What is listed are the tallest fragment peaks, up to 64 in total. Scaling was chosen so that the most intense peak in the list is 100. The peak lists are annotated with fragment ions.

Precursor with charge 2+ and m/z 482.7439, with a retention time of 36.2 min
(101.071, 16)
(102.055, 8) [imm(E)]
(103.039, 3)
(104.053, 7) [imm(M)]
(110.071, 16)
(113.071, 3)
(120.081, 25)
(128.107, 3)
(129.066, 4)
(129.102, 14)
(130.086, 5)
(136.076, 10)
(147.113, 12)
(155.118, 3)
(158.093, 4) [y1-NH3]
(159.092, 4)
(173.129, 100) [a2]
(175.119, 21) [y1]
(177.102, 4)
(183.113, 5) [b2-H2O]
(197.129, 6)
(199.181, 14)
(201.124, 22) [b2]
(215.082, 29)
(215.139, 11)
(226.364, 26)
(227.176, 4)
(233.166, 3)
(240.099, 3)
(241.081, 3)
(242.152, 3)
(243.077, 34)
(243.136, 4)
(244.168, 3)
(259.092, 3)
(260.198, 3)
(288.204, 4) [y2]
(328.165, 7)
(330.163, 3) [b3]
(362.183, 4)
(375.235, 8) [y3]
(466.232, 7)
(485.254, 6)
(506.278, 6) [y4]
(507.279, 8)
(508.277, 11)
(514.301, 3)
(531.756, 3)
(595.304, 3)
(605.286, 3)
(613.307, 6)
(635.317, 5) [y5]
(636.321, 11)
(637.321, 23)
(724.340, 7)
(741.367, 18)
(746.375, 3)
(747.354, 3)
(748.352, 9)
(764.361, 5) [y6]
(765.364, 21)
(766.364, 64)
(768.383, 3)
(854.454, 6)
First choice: SLEEMSLR
Reliability: high, 99%
Modified residues: none | Chemical formula: C39H69N11O15S | Error: +3.8 ppm | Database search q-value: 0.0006 | Protein: Unconventional myosin-XVIIIa (MYO18A, Q92614) | Observed mass: 963.473 Da

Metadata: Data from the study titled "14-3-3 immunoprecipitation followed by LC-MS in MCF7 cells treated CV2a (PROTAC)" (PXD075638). The sample material stems from Homo sapiens. Experimental condition: strain: MCF7; material: cells; extract: pan-14-3-3 immunoprecipitation. Proteins were proteolysed with trypsin. Acquisition: HCD on Orbitrap Exploris 480.